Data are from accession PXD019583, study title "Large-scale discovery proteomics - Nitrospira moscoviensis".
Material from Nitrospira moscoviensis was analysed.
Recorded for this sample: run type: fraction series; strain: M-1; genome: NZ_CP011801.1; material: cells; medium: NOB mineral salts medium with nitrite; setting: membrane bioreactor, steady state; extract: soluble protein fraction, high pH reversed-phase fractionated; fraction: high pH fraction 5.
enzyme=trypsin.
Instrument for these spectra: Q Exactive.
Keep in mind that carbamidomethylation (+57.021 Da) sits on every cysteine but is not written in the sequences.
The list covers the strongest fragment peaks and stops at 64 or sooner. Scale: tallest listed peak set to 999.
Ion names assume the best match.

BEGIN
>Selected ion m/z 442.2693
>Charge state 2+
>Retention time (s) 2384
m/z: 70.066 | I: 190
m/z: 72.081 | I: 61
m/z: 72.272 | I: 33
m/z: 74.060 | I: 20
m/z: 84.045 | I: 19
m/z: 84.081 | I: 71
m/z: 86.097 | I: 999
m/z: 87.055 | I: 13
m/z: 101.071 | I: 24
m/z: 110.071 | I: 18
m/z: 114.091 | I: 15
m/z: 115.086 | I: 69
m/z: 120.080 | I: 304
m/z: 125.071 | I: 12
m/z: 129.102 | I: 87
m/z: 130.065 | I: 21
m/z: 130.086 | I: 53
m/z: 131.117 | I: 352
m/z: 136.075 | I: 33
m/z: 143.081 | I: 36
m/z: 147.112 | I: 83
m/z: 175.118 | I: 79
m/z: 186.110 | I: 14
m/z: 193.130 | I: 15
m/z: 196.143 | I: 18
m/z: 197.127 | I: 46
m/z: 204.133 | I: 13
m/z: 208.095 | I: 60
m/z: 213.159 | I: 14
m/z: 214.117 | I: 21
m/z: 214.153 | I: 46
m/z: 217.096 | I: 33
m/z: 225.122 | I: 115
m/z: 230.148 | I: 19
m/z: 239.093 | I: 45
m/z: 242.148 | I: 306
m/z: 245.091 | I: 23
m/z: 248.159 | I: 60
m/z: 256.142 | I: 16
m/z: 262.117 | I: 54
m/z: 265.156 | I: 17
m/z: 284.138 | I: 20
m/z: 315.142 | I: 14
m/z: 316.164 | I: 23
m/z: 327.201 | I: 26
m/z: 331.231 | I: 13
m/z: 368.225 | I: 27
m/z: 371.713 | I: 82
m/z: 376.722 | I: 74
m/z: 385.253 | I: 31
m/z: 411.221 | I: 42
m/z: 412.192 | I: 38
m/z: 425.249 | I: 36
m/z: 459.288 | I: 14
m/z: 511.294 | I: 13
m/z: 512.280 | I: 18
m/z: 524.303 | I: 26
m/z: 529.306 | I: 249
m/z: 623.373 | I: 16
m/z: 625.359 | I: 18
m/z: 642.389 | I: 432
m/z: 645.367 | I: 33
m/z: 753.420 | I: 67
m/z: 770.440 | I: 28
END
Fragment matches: y1 +R 175.118 | y3 +PL 385.253 | y5 +SG 529.306 | y5++ 265.156 | y6 +L 642.389 | y7 +Q 770.440 | b2 +LQ 242.148 | y3-NH3 368.225 | y4-NH3 425.249 | y5-H2O 511.294 | y5-NH3 512.280 | y6-NH3 625.359 | y7-NH3 753.420 | y7-H2O++ 376.722 | b2-NH3 225.122 | a2 214.153 | imm(P) 70.066 | imm(Q-NH3) 84.045 | imm(L/I) 86.097 | imm(Q) 101.071
Top hit: LQLSGPLR
Reliability: near certain
Could also be: none
Elemental formula: C39H70N12O11
Monoisotopic mass: 882.5287 Da
Mass error: -5.3 ppm
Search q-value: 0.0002